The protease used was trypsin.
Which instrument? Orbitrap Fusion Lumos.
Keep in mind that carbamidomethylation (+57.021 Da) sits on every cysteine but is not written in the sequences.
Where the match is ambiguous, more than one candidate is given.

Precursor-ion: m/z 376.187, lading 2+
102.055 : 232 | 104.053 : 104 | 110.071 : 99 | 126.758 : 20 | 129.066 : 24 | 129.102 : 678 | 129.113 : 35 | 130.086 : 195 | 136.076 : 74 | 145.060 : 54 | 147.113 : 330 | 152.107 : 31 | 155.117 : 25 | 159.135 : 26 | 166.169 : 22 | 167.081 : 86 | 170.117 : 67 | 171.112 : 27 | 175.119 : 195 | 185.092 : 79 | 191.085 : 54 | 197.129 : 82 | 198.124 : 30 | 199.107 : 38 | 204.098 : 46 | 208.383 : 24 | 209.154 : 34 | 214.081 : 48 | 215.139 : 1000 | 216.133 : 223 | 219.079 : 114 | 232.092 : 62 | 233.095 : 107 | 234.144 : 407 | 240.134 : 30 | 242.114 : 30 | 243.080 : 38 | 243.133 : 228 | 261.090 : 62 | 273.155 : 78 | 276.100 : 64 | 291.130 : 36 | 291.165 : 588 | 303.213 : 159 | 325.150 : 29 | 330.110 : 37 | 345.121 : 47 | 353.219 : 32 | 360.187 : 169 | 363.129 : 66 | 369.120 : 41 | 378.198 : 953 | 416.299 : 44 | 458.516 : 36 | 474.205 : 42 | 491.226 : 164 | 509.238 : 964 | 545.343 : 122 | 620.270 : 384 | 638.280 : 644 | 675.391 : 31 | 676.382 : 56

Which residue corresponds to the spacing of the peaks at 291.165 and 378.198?
Measured gap 87.033 versus residue mass 87.032: a match to serine (S).

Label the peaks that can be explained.
y1 +K 147.113, y2 +S 234.144, y3 +G 291.165, y4 +S 378.198, y5 +M 509.238, y6 +E 638.280, b2 +LE 243.133, y1-H2O 129.102, y1-NH3 130.086, y2-H2O 216.133, y3-H2O 273.155, y4-H2O 360.187, y5-H2O 491.226, y6-H2O 620.270, a2 215.139, int. SG 145.060, int. MS-CO 191.085, int. SGS-H2O 214.081, int. MS 219.079, int. SGS 232.092, int. EM-CO 233.095, int. EM-H2O 243.080, int. EM 261.090, int. MSG 276.100, imm(E) 102.055, imm(M) 104.053

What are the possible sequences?
1. LEMSGSK | near certain

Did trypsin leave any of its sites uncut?
No missed cleavages.

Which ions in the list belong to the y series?
y1, y2, y3, y4, y5 and y6.

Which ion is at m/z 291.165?
The ion observed at m/z 291.165 is y3. It represents the last 3 residues (GSK), charge 1+.

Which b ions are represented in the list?
b2.